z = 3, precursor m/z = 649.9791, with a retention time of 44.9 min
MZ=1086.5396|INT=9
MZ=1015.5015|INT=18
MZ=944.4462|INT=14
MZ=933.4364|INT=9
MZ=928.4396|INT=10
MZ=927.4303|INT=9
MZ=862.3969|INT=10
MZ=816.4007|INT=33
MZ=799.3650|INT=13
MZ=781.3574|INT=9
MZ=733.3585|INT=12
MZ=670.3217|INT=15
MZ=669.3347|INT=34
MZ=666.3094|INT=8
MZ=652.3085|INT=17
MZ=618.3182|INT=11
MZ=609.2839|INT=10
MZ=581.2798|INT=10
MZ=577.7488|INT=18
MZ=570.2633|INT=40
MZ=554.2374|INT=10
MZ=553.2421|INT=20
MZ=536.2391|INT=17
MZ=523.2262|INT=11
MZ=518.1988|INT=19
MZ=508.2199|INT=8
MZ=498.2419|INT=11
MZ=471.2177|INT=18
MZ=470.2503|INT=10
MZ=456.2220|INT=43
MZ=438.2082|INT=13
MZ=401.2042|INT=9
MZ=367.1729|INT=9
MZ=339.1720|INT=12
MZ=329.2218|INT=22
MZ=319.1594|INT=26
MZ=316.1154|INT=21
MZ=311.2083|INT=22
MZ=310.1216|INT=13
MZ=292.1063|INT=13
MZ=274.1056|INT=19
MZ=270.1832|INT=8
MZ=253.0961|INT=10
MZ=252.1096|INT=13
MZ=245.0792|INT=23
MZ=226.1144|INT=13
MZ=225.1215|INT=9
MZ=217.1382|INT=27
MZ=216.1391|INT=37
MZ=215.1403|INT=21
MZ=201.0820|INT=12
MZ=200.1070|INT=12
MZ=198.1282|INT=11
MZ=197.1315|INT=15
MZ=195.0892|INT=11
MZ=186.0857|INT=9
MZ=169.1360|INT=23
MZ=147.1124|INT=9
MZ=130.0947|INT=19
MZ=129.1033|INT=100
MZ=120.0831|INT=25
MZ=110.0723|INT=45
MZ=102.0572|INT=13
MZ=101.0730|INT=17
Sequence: SKLMSADEAAQFVNHGDK
Probability correct: 0.99
PTMs: none
Elemental formula: C82H130N24O29S
Calculated monoisotopic mass: 1946.9156 Da
Share of listed intensity explained: 57%
Backbone bonds with an ion: 12 of 17
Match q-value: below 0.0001
Source protein: Acetyl-CoA hydrolase (Cgl2569, Q8NMK4)
Position in protein: 23-40
Species: Corynebacterium glutamicum
Measured neutral mass: 1946.915 Da
Order taken from the database: S1-L3, M4-A6, G16-D17
Identified fragments:
MZ=1086.5396|INT=9 (y10)
MZ=1015.5015|INT=18 (y9)
MZ=944.4462|INT=14 (y8)
MZ=933.4364|INT=9 (b9)
MZ=928.4396|INT=10 (y8-17 M+1)
MZ=927.4303|INT=9 (y8-17)
MZ=862.3969|INT=10 (b8)
MZ=816.4007|INT=33 (y7)
MZ=799.3650|INT=13 (y7-17)
MZ=781.3574|INT=9 (unassigned)
MZ=733.3585|INT=12 (b7)
MZ=670.3217|INT=15 (unassigned)
MZ=669.3347|INT=34 (y6)
MZ=666.3094|INT=8 (unassigned)
MZ=652.3085|INT=17 (y6-17)
MZ=618.3182|INT=11 (b6)
MZ=609.2839|INT=10 (unassigned)
MZ=581.2798|INT=10 (unassigned)
MZ=577.7488|INT=18 (unassigned)
MZ=570.2633|INT=40 (y5)
MZ=554.2374|INT=10 (unassigned)
MZ=553.2421|INT=20 (y5-17)
MZ=536.2391|INT=17 (unassigned)
MZ=523.2262|INT=11 (unassigned)
MZ=518.1988|INT=19 (unassigned)
MZ=508.2199|INT=8 (unassigned)
MZ=498.2419|INT=11 (unassigned)
MZ=471.2177|INT=18 (unassigned)
MZ=470.2503|INT=10 (unassigned)
MZ=456.2220|INT=43 (y4)
MZ=438.2082|INT=13 (y4-18)
MZ=401.2042|INT=9 (unassigned)
MZ=367.1729|INT=9 (unassigned)
MZ=339.1720|INT=12 (unassigned)
MZ=329.2218|INT=22 (b3)
MZ=319.1594|INT=26 (y3)
MZ=316.1154|INT=21 (int. ADE)
MZ=311.2083|INT=22 (b3-18)
MZ=310.1216|INT=13 (unassigned)
MZ=292.1063|INT=13 (unassigned)
MZ=274.1056|INT=19 (int. SAD)
MZ=270.1832|INT=8 (unassigned)
MZ=253.0961|INT=10 (unassigned)
MZ=252.1096|INT=13 (int. NH)
MZ=245.0792|INT=23 (int. DE)
MZ=226.1144|INT=13 (unassigned)
MZ=225.1215|INT=9 (unassigned)
MZ=217.1382|INT=27 (unassigned)
MZ=216.1391|INT=37 (unassigned)
MZ=215.1403|INT=21 (unassigned)
MZ=201.0820|INT=12 (unassigned)
MZ=200.1070|INT=12 (unassigned)
MZ=198.1282|INT=11 (unassigned)
MZ=197.1315|INT=15 (unassigned)
MZ=195.0892|INT=11 (int. HG)
MZ=186.0857|INT=9 (unassigned)
MZ=169.1360|INT=23 (unassigned)
MZ=147.1124|INT=9 (y1)
MZ=130.0947|INT=19 (unassigned)
MZ=129.1033|INT=100 (y1-18)
MZ=120.0831|INT=25 (imm. F)
MZ=110.0723|INT=45 (imm. H)
MZ=102.0572|INT=13 (unassigned)
MZ=101.0730|INT=17 (unassigned)

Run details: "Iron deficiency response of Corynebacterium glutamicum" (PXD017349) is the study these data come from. The sample was prepared from Corynebacterium glutamicum ATCC 13032. The sample: strain: ATCC 13032; genotype: wild type; material: cells; medium: glucose minimal medium; time: late exponential phase; treatment: regular iron; dose: 36 µM iron. Protease used: trypsin. Spectrometer: TripleTOF 6600.